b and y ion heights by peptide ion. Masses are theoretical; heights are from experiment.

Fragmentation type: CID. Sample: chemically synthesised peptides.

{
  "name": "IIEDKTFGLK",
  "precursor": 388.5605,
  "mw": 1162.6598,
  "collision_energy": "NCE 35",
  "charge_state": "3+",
  "Mz": [227.175, 283.171, 317.218, 347.218, 350.697, 356.218, 404.732, 464.287, 469.253, 525.795, 565.334],
  "h": [15, 2, 1, 2, 1, 1, 8, 2, 100, 33, 1],
  "ann": ["b2", "y5 2+", "y3", "y6 2+", "b6 2+", "b3", "y7 2+", "y4", "y8 2+", "y9 2+", "y5"]
}

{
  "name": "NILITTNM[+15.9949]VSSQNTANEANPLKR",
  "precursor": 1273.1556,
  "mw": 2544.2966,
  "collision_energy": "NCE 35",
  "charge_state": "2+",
  "Mz": [513.351, 627.394, 698.431, 827.473, 917.476, 941.516, 995.984, 1012.553, 1046.508, 1103.050, 1103.577, 1113.601, 1159.592, 1216.134, 1227.644, 1355.703, 1442.735, 1529.767, 1628.835],
  "h": [33, 22, 44, 22, 11, 33, 11, 22, 33, 22, 22, 33, 33, 11, 44, 22, 44, 100, 22],
  "ann": ["y4", "y5", "y6", "y7", "b8", "y8", "y18 2+", "y9", "y19 2+", "y20 2+", "b10", "y10", "y21 2+", "y22 2+", "y11", "y12", "y13", "y14", "y15"]
}

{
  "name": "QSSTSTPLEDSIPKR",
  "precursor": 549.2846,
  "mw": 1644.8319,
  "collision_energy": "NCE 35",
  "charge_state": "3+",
  "Mz": [300.695, 358.208, 400.267, 422.730, 513.351, 527.798, 578.322, 600.383, 621.838, 715.410, 759.394, 844.452],
  "h": [9, 9, 35, 9, 9, 87, 87, 4, 100, 48, 9, 9],
  "ann": ["y5 2+", "y6 2+", "y3", "y7 2+", "y4", "y9 2+", "y10 2+", "y5", "y11 2+", "y6", "y14 2+", "y7"]
}

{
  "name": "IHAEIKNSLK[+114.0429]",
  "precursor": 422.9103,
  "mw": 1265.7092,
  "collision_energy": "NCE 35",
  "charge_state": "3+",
  "Mz": [251.150, 261.156, 322.187, 352.208, 374.240, 403.730, 408.751, 451.230, 461.272, 503.788, 508.790, 564.314, 575.315, 577.320, 692.409],
  "h": [8, 9, 1, 2, 1, 100, 7, 7, 1, 7, 8, 4, 2, 38, 1],
  "ann": ["b2", "y1", "b3", "y5 2+", "y2", "b7 2+", "y6 2+", "b4", "y3", "b9 2+", "y8 2+", "b5", "y4", "y9 2+", "b6"]
}

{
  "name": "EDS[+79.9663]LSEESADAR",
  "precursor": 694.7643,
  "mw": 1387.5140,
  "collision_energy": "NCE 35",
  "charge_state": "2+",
  "Mz": [245.077, 246.156, 361.183, 412.075, 432.220, 519.252, 525.159, 612.191, 630.243, 648.295, 741.234, 777.337, 864.369, 870.276, 957.308, 977.453, 1028.346, 1143.373, 1144.452, 1214.410],
  "h": [2, 36, 30, 2, 25, 99, 2, 3, 12, 71, 4, 59, 100, 5, 2, 8, 3, 11, 8, 1],
  "ann": ["b2", "y2", "y3", "b3", "y4", "y5", "b4", "b5", "y11 2+", "y6", "b6", "y7", "y8", "b7", "b8", "y9", "b9", "b10", "y10", "b11"]
}

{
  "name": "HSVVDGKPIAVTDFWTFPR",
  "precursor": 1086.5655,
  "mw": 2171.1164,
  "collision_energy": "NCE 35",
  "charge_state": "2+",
  "Mz": [423.235, 502.780, 520.288, 538.262, 595.283, 706.367, 723.378, 725.380, 789.427, 817.938, 820.431, 826.925, 853.436, 877.449, 924.986, 933.515, 950.983, 968.462, 974.520, 999.510, 1004.552, 1018.036, 1069.510, 1103.621, 1168.579, 1204.668, 1239.616, 1319.695, 1352.700, 1449.753, 1466.764, 1577.848, 1634.869, 1652.843, 1749.896, 1848.964, 1900.959, 1998.012],
  "h": [5, 2, 12, 22, 3, 9, 30, 2, 2, 4, 2, 1, 41, 3, 4, 8, 25, 4, 10, 5, 8, 13, 21, 6, 6, 2, 13, 18, 3, 100, 1, 3, 27, 1, 5, 2, 2, 1],
  "ann": ["b4", "b10 2+", "y4", "b5", "b6", "y5", "b7", "y12 2+", "y13 2+", "y14 2+", "b8", "b15 2+", "y6", "b16 2+", "y16 2+", "b9", "b17 2+", "y7", "y17 2+", "b18 2+", "b10", "y18 2+", "y8", "b11", "y9", "b12", "y10", "b13", "y11", "y12", "b14", "y13", "y14", "b15", "y15", "y16", "b17", "b18"]
}

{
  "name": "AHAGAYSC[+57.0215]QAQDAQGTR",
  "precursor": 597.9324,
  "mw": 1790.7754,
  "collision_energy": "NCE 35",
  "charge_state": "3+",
  "Mz": [175.119, 209.103, 231.127, 266.646, 276.167, 280.140, 286.135, 324.159, 329.651, 333.188, 337.162, 388.188, 408.199, 409.666, 423.707, 461.247, 473.695, 487.736, 509.214, 532.284, 567.751, 571.262, 573.243, 611.267, 630.757, 647.311, 658.294, 666.275, 692.799, 728.318, 730.305, 756.828, 758.815, 775.369, 792.347, 809.339, 818.325, 846.406, 946.384, 974.465, 1017.421, 1145.479, 1260.506],
  "h": [4, 4, 2, 1, 11, 3, 3, 2, 9, 57, 2, 17, 10, 11, 13, 44, 46, 11, 54, 48, 20, 31, 88, 8, 48, 100, 21, 50, 5, 1, 82, 1, 30, 91, 11, 28, 13, 46, 22, 9, 18, 3, 1],
  "ann": ["y1", "b2", "y4 2+", "y5 2+", "y2", "b3", "b6 2+", "y6 2+", "b7 2+", "y3", "b4", "y7 2+", "b5", "b8 2+", "y8 2+", "y4", "b9 2+", "y9 2+", "b10 2+", "y5", "y10 2+", "b6", "b11 2+", "y11 2+", "b12 2+", "y6", "b7", "b13 2+", "y12 2+", "y13 2+", "b14 2+", "y14 2+", "b15 2+", "y7", "y15 2+", "b16 2+", "b8", "y8", "b9", "y9", "b10", "b11", "b12"]
}